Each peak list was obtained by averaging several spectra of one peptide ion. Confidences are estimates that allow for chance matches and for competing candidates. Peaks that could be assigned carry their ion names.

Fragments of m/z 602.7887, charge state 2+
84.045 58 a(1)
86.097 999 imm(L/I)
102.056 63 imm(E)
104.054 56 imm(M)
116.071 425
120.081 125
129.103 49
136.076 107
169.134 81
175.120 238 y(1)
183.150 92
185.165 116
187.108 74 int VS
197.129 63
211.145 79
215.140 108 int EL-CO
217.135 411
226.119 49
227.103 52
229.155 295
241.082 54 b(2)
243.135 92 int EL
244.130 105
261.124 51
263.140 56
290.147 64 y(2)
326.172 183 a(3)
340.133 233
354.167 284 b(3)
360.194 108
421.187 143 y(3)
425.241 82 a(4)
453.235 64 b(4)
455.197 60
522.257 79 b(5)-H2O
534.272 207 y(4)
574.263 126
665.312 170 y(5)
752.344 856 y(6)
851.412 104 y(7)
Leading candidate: Q[Gln->pyro-Glu]ELVSMLMDR 99%
Formula: C50H85N13O17S2
Matched intensity: 60%

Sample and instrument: The sample is from Escherichia coli. Peptides were fragmented with HCD.